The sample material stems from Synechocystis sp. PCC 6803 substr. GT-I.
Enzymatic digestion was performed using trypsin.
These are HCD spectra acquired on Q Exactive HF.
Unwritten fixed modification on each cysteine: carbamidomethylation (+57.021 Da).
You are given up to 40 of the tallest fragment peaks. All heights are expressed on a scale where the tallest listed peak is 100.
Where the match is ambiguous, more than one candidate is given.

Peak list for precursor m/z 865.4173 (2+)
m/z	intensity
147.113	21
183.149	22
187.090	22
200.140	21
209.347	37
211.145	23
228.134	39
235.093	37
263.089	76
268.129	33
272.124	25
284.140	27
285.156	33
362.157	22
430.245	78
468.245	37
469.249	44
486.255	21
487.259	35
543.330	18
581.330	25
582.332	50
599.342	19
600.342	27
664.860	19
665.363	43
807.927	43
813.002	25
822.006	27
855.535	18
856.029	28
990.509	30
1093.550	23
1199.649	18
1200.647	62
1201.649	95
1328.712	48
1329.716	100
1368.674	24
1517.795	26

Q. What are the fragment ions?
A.
y1 +K: 147.113
y3 +PW: 430.245
y4 +L: 543.330
y8: 1093.550
y10 +FQ: 1368.674
b2 +MM: 263.089
b3 +V: 362.157
a2: 235.093

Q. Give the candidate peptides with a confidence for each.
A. MMVFQNYCLLPWK
Est. probability: 99%

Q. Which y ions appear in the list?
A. y1, y3, y4, y8 and y10.

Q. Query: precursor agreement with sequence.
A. m/z calculated: 865.4168. Resulting error: +0.6 ppm.

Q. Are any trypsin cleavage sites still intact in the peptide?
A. There are none.